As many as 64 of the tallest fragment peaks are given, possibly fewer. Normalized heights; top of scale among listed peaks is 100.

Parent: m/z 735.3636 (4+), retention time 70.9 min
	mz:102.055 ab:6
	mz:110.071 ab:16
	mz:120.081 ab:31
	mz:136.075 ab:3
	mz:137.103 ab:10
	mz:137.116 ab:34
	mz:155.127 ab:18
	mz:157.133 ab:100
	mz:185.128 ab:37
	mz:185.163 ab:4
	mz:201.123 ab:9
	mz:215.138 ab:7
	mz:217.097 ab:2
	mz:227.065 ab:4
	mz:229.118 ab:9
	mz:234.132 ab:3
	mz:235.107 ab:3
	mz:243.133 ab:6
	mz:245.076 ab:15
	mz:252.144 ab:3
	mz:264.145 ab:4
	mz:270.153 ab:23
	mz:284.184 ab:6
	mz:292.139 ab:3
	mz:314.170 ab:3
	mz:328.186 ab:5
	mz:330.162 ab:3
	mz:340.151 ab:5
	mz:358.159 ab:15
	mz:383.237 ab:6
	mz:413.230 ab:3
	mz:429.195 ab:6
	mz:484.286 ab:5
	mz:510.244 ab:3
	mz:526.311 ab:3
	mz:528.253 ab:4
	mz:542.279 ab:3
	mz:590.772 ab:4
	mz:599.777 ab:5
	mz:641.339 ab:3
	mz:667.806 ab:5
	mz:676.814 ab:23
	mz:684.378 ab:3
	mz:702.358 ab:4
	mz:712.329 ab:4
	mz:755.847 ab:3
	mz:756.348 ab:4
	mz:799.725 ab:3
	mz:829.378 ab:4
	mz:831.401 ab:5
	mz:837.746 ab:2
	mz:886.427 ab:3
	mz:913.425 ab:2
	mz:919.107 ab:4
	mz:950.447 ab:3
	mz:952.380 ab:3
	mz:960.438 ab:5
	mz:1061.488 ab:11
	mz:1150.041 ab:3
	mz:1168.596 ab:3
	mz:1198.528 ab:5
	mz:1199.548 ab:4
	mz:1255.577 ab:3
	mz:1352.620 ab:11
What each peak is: 155.127: y1; 270.153: y2; 383.237: y3; 484.286: y4; 702.358: y6; 831.401: y7; 960.438: y8; 1061.488: y9; 599.777: y10^2; 1255.577: y11; 1352.620: y12; 676.814: y12^2; 712.329: y13^2; 755.847: y14^2; 829.378: y15^2; 950.447: y17^2; 799.725: y21^3; 185.128: b2; 314.170: b3; 429.195: b4; 542.279: b5; 641.339: b6; 1168.596: b10; 137.116: y1-18; 252.144: y2-18; 234.132: y4-17^2; 590.772: y10-18^2; 667.806: y12-18^2; 157.133: a2; 201.123: int. DL-28; 215.138: int. TI; 217.097: int. FS-18; 227.065: int. ED-18; 229.118: int. DL; 235.107: int. FS; 243.133: int. LE; 245.076: int. ED; 284.184: int. FK[Label:13C(6)15N(2)]; 292.139: int. PGH; 328.186: int. DLV; 330.162: int. TID; 340.151: int. LED-18; 358.159: int. LED; 413.230: int. FK[Label:13C(6)15N(2)]E; 526.311: int. FK[Label:13C(6)15N(2)]EL; 528.253: int. DFK[Label:13C(6)15N(2)]E; 102.055: imm(E); 110.071: imm(H); 120.081: imm(F); 756.348: y14^2+i
Peptide call: ALEDLVDFK[Label:13C(6)15N(2)]ELFSAPGHTEESMTIDK[Label:13C(6)15N(2)]
ID confidence: 99%
Next best: nothing close
Modifications: a heavy SILAC label on K9 and a heavy SILAC label on K26 | Molecular formula: C117[13C]12H200N26[15N]4O45S | Calculated mass: 2937.4289 Da | Error: -1.2 ppm | Explained intensity: 91% | Observed mass: 2937.425 Da | Residues whose order the peaks leave open: A1-L2, D7-K9, S21-M22

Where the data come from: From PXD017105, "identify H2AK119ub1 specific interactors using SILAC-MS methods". The specimen is from Homo sapiens. Recorded for this sample: strain: HEK293T; material: nuclear extract pull-down; extract: mononucleosome pull-down, in-gel digest; bait: H2AK119ub1 mononucleosome and unmodified H2A mononucleosome mixed. The protease here was trypsin. Setup: Q Exactive, HCD.